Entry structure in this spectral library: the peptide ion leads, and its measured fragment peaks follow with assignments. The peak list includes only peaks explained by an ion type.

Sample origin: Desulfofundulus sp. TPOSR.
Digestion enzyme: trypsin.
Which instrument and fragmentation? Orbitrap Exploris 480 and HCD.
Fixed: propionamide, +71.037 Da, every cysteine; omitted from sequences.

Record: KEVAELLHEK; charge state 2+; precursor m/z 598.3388
101.108 10 a1
110.072 16 immonium H
129.103 100 y1-18
130.087 5 y1-17
147.114 9 y1
240.136 35 b2-18
241.116 9 b2-17
258.146 25 b2
267.110 9 int. HE
276.157 16 y2
339.204 7 b3-18
340.191 5 b3-17
357.215 13 b3
395.209 4 y3-18
413.215 41 y3
428.252 4 b4
452.253 3 b8-17(2+)
460.766 16 b8(2+)
469.774 7 y8(2+)
516.777 3 b9-17(2+)
525.288 18 b9(2+)
526.302 14 y4
534.295 10 y9(2+)
557.299 5 b5
589.828 39 precursor-17(2+)
639.385 13 y5
653.358 4 b6-17
670.380 10 b6
750.423 3 y6-18
755.472 4 a7
768.427 17 y6
783.466 18 b7
839.466 47 y7
892.529 4 a8
903.497 3 b8-17
920.522 18 b8
921.506 11 y8-17
938.535 82 y8
1049.570 15 b9
1067.579 58 y9
Assignment confidence: secure

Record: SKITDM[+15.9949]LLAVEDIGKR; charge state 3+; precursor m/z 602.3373
102.055 11 immonium E
175.121 33 y1
216.133 24 b2
237.161 10 y4(2+)
311.207 9 b3-18
329.217 16 b3
346.667 11 b6(2+)
359.198 11 y6(2+)
360.232 17 y3
408.730 16 y7(2+)
444.253 13 y8(2+)
473.315 24 y4
477.197 13 int. ITDM[+15.9949]
545.291 11 b5
588.353 35 y5
596.654 9 precursor-17(3+)
692.321 25 b6
717.393 71 y6
738.875 23 y13(2+)
795.425 26 y14(2+)
805.419 49 b7
816.464 68 y7
887.498 100 y8
989.517 22 b9
1000.569 24 y9
1113.645 8 y10
Assignment confidence: secure

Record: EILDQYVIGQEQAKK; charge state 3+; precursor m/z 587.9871
101.071 11 immonium Q
129.103 29 y1-18
130.087 9 y1-17
136.076 12 immonium Y
147.114 20 y1
215.140 76 a2
225.125 10 b2-18
243.135 20 b2
338.210 9 b3-18
357.176 21 int. LDQ
394.717 13 y7(2+)
407.159 24 int. DQY
451.260 19 y8(2+)
500.793 11 y9(2+)
506.226 19 int. DQYV
520.240 13 int. LDQY
603.343 8 y5
637.350 11 y11-18(2+)
637.846 33 y11-17(2+)
646.359 17 y11(2+)
695.364 8 y12-17(2+)
703.870 46 y12(2+)
731.401 11 y6
760.418 31 y13(2+)
788.429 100 y7
901.514 93 y8
1000.585 37 y9
1163.647 23 y10
Assignment confidence: secure

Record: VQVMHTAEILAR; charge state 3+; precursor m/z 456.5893
104.053 8 immonium M
110.072 51 immonium H
112.088 12 immonium R-17
157.134 16 int. LA-28
175.120 49 y1
185.129 21 int. LA
200.140 23 a2
211.108 22 b2-17
228.135 50 b2
229.132 9 y2-17
239.114 12 int. HT
246.158 11 y2
269.108 20 int. MH
359.238 25 y3
368.176 21 int. VMH
446.755 53 y8-18(2+)
472.325 26 y4
512.276 27 y9-18(2+)
521.280 16 y9(2+)
561.815 17 y10-18(2+)
562.309 10 y10-17(2+)
570.817 24 y10(2+)
601.367 36 y5
625.842 41 y11-18(2+)
626.335 62 y11-17(2+)
634.845 14 y11(2+)
672.407 65 y6
755.445 15 y7-18
773.455 100 y7
892.513 10 y8-18
910.515 39 y8
1041.545 23 y9
Assignment confidence: secure

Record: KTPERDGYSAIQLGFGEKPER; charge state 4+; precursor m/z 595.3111
101.071 17 immonium Q
120.081 25 immonium F
136.076 10 immonium Y
175.120 14 y1
185.129 10 int. AI
212.141 8 b2-18
213.124 7 b2-17
230.151 13 b2
242.150 8 int. IQ
358.193 7 y6(2+)
401.216 27 y3
431.726 12 y7(2+)
460.237 22 y8(2+)
516.778 16 y9(2+)
529.311 15 y4
553.270 19 b10(2+)
571.808 6 y10-18(2+)
572.297 15 y10-17(2+)
580.810 16 y10(2+)
590.808 14 precursor-18(4+)
591.056 33 precursor-17(4+)
591.307 31 precursor-17(4+) M+1
609.809 21 b11(2+)
637.352 7 y11(2+)
658.356 8 y5
665.332 5 b12-17(2+)
673.842 15 b12(2+)
715.375 39 y6
717.031 100 y19(3+)
750.713 29 y20(3+)
758.897 7 b14(2+)
759.393 7 b14(2+) M+1
862.450 19 y7
919.468 58 y8
1032.552 31 y9
1160.611 12 y10
Assignment confidence: secure